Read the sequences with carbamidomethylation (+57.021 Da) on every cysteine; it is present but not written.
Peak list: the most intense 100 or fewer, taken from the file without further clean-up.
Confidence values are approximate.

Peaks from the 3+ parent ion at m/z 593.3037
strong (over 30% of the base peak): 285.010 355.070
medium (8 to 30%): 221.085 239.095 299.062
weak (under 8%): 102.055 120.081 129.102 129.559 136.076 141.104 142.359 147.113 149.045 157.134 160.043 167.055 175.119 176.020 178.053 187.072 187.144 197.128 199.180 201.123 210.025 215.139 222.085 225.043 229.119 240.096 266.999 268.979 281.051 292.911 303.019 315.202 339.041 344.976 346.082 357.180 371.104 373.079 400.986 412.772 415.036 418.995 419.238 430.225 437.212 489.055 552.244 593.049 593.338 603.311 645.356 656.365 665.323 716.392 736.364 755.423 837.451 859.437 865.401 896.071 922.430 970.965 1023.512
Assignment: VEKLDVATGEAIDFDR
Probability: 90%
Not ruled out: none close
PTMs: none
Molecular formula: C77H124N20O28
Theoretical neutral mass: 1776.8894 Da
Explained intensity: 6%
Bonds covered: 9 of 15
Observed mass: 1776.889 Da
Residues the ladder does not order: V1-E2, K3-A7, F14-D15
Peak annotations: 175.119 y1; 437.212 y3; 552.244 y4; 665.323 y5; 736.364 y6; 865.401 y7; 922.430 y8; 229.119 b2; 755.423 b7; 201.123 a2; 102.055 immonium E; 120.081 immonium F

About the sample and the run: Protease used: trypsin. Instrument for these spectra: Orbitrap Fusion. The software merged each recognised isotope cluster into one peak at charge 1.